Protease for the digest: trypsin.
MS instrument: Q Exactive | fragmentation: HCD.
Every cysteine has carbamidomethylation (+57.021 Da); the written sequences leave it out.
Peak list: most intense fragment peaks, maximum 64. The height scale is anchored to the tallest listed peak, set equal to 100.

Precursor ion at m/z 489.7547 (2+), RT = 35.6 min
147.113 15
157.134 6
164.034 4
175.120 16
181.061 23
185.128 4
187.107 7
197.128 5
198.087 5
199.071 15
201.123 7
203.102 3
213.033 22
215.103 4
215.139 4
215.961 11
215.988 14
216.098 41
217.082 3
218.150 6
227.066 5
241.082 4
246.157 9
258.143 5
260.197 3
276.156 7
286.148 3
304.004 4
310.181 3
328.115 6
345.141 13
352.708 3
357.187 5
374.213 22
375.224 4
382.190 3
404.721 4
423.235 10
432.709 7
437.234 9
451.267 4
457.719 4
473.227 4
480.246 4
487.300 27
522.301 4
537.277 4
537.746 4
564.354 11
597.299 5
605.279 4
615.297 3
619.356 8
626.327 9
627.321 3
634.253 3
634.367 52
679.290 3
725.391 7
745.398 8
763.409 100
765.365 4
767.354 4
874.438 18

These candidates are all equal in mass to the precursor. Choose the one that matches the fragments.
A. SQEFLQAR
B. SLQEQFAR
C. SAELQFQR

SQEFLQAR, labeled A.

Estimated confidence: very high, 99%
Annotation: 175.120 y(1); 198.087 b(2)-H2O; 199.071 b(2)-NH3; 216.098 b(2); 246.157 y(2); 328.115 b(3)-NH3; 345.141 b(3); 357.187 y(3)-NH3; 374.213 y(3); 437.234 y(7)-H2O++; 487.300 y(4); 634.367 y(5); 745.398 y(6)-H2O; 763.409 y(6); 874.438 y(7)-NH3